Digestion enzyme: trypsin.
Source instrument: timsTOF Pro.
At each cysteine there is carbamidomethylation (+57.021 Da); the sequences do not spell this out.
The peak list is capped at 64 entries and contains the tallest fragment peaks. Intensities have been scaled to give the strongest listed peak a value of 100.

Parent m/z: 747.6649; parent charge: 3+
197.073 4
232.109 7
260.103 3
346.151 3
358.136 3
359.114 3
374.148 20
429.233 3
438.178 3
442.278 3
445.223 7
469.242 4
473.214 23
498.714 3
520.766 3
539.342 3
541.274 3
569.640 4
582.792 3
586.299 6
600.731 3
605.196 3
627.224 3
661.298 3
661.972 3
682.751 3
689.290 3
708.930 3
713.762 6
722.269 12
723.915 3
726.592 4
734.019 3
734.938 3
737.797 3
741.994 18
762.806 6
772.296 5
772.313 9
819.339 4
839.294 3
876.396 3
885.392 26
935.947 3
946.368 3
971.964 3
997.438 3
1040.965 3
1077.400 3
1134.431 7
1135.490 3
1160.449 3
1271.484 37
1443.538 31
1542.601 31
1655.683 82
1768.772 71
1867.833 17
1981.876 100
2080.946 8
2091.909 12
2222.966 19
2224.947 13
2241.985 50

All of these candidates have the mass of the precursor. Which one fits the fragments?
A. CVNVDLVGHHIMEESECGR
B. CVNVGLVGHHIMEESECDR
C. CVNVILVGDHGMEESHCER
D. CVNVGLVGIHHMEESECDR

Answer: C, CVNVILVGDHGMEESHCER. b and y ions matched: 8 for A, 8 for B, 17 for C and 8 for D.

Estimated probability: 0.99
Peak assignments: a2 (232.109); b2 (260.103); a3 (346.151); b3 (374.148); a4 (445.223); b4 (473.214); b11 2+ (582.792); b5 (586.299); y17 3+ (661.298); y12-NH3 2+ (713.762); y12 2+ (722.269); p-NH3 3+ (741.994); y13-H2O 2+ (762.806); y14-H2O 2+ (819.339); y7 (946.368); y8 (1077.400); y9 (1134.431); y10 (1271.484); y12 (1443.538); y13 (1542.601); y14 (1655.683); y15 (1768.772); y16 (1867.833); y17 (1981.876); y18 (2080.946)